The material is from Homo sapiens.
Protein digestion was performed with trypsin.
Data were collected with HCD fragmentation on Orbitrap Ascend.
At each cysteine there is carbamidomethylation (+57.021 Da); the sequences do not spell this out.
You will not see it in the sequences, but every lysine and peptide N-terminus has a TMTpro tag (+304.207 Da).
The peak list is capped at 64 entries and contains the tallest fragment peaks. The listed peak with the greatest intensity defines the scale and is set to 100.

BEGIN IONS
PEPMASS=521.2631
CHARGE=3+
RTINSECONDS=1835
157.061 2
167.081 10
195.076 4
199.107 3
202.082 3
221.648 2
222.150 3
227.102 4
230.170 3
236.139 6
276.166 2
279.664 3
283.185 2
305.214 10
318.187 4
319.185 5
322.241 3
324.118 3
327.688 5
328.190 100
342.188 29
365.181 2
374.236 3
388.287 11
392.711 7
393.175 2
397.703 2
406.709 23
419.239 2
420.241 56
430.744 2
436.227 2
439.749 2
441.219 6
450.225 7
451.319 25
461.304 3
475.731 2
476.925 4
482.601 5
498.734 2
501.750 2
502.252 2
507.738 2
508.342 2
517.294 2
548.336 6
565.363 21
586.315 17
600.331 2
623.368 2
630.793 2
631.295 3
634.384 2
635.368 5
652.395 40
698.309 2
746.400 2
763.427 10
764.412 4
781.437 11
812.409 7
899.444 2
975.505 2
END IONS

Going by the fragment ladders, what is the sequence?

Converting the precursor at m/z 521.2631 (3+) to neutral mass gives 1560.767 Da.

Stepping through the y ions from the C-terminus, beginning from water plus a proton (19.018):
y1 451.319: +432.301 = K(+304.21)
y2 565.363: +114.044 = N
y3 652.395: +87.032 = S
y4 781.437: +129.042 = E
MH+ minus the last y ion: 780.34 = a gap (residues unknown)

The b series is read from the N-terminus and starts from a proton (1.007):
b1 420.241: +419.234 = D with the terminal +304.21
b2 517.294: +97.053 = P

Between the cleavages of b 517.294 and y 781.437, by the precursor mass: 264.05 = a gap (residues unknown)

Putting the steps together: DP<264.05>ESNK. This is not a full sequence.

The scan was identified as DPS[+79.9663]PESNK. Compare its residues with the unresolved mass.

- S[+79.9663]P: calculated 264.051, observed 264.05
Calculated mass 1560.768 Da; observed 1560.767 Da.

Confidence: very high, 99%
Marked peaks: 451.32: y1, 565.36: y2, 283.19: y2++, 652.40: y3, 781.44: y4, 439.75: y5++, 420.24: b1, 517.29: b2, 548.34: y2-NH3, 634.38: y3-H2O, 635.37: y3-NH3, 318.19: y3-NH3++, 763.43: y4-H2O, 764.41: y4-NH3, 430.74: y5-H2O++, 586.32: b3-H3PO4, 812.41: b5-H3PO4, 899.44: b6-H3PO4, 199.11: int PE-CO, 202.08: int SN, 227.10: int PE, 305.21: tag ion